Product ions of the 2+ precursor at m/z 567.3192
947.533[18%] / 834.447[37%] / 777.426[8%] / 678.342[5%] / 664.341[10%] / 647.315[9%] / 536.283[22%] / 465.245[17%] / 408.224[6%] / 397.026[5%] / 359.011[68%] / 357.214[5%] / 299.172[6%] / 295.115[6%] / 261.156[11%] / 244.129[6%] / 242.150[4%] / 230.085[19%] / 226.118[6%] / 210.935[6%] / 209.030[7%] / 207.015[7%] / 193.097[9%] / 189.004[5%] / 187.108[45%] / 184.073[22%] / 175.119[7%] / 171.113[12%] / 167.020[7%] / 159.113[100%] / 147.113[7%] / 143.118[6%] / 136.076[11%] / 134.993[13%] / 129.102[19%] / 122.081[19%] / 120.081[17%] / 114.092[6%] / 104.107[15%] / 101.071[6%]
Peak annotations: 147.113 = y1; 261.156 = y2; 408.224 = y3; 465.245 = y4; 536.283 = y5; 664.341 = y6; 777.426 = y7; 834.447 = y8; 947.533 = y9; 187.108 = b2; 357.214 = b4; 129.102 = y1-H2O; 244.129 = y2-NH3; 647.315 = y6-NH3; 159.113 = a2; 143.118 = int(IG-CO); 171.113 = int(IG); 242.150 = int(LQ); 299.172 = int(GLQ); 101.071 = immonium Q; 120.081 = immonium F
Interpretation: SVIGLQAGFNK
Probability: 0.99
Precursor error: -0.2 ppm
Explained intensity: 61%
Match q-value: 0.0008
Precursor neutral mass: 1132.624 Da
Order not shown by the fragments: S1-V2

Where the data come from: Organism(s): Macrostomum lignano. Conditions of this sample: strain: DV1. Peptides were produced with trypsin as the protease. Instrument: Q Exactive; fragmentation: HCD.